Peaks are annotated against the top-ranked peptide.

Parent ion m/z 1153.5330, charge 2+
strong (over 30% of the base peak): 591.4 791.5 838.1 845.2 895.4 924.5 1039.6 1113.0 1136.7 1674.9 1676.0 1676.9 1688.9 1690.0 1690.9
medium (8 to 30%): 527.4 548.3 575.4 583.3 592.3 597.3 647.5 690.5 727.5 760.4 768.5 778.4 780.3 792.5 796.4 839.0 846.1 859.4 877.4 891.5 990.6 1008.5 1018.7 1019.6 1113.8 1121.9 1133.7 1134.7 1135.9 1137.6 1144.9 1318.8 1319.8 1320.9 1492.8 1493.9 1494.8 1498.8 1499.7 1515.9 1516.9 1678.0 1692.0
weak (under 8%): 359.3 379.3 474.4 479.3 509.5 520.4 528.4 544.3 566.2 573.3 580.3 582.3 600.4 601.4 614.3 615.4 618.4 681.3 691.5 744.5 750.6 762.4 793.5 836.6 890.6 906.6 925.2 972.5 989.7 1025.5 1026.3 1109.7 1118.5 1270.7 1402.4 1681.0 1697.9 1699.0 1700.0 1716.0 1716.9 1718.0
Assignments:
520.4	y4
591.4	y5 +A
690.5	y6 +V
791.5	y7 +T
890.6	y8 +V
1018.7	y9 +Q
1133.7	y10 +D
1318.8	y12 +GQ
1492.8	y13 +C[+71.0371]
1688.9	y15 +PV
845.2	y15++
618.4	b5
1716.0	b15
573.3	y5-H2O
600.4	b5-H2O
796.4	b7-H2O
1270.7	b11-H2O
1498.8	b13-NH3
1697.9	b15-H2O
1144.9	precursor-H2O++
592.3	y5 isotope
691.5	y6 isotope
792.5	y7 isotope
1019.6	y9 isotope
1134.7	y10 isotope
1319.8	y12 isotope
1493.9	y13 isotope
1499.7	b13-NH3 isotope
1716.9	b15 isotope
Shortlist: {"QEC[+57.0215]SIPVC[+71.0371]GQDQVTVAM[+15.9949]TPR": "80%", "QEC[+57.0215]SIPVC[+71.0371]GQDQVTVAMTP[+15.9949]R": "10%"}
Protein match: Prothrombin (F2, P00734); Protein's organism: Homo sapiens; Neutral mass: 2305.051 Da

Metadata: The sample was prepared from Homo sapiens. Peptides were produced with trypsin as the protease. The peptide ions were fragmented by CID. Fragment m/z values are accurate only to about 0.5.